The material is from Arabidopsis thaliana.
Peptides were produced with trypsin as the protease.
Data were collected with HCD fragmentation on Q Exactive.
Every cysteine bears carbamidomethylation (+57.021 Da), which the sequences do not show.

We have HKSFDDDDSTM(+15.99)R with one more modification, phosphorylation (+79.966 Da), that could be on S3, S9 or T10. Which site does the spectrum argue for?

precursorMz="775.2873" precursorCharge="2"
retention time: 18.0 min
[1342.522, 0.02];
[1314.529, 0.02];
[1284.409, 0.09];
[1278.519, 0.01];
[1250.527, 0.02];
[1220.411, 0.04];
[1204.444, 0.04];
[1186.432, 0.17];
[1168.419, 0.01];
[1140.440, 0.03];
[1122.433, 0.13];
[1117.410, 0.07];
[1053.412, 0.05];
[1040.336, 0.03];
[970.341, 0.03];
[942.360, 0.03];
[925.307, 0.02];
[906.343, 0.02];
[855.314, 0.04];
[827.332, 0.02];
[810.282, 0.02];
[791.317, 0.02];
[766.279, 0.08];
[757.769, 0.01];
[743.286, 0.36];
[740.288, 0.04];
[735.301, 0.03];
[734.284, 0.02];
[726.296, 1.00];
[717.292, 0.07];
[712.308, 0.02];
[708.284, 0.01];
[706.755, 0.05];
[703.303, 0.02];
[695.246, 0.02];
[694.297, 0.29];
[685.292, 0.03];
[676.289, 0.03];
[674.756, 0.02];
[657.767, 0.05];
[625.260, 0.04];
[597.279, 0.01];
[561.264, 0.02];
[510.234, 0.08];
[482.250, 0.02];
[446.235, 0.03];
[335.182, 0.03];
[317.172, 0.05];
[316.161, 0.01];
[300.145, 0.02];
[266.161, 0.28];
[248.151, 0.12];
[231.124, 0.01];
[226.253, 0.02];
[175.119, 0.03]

A modification at S3 accounts for y4 at 510.234, y7 at 855.314 and y9 at 1117.410, whereas one at S9 does not. y4 at 510.234, y7 at 855.314 and y9 at 1117.410 can be explained by S3 but not by T10. The site of modification is S3; the peptide is HKS(+79.97)FDDDDSTM(+15.99)R.

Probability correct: 0.99
Peak labels: 175.119 y1, 248.151 b2-H2O, 266.161 b2, 335.182 b3-H3PO4, 446.235 y4-CH4SO, 482.250 b4-H3PO4, 510.234 y4, 561.264 y5-CH4SO, 597.279 b5-H3PO4, 625.260 y5, 657.767 y11-H3PO4++, 674.756 y11-CH4SO++, 676.289 y6-CH4SO, 706.755 y11++, 712.308 b6-H3PO4, 726.296 precursor-H3PO4++, 740.288 y6, 743.286 precursor-CH4SO++, 766.279 precursor-H2O++, 791.317 y7-CH4SO, 810.282 b6, 827.332 b7-H3PO4, 855.314 y7, 906.343 y8-CH4SO, 925.307 b7, 942.360 b8-H3PO4, 970.341 y8, 1040.336 b8, 1053.412 y9-CH4SO, 1117.410 y9, 1186.432 y10-H3PO4, 1220.411 y10-CH4SO, 1284.409 y10, 1314.529 y11-H3PO4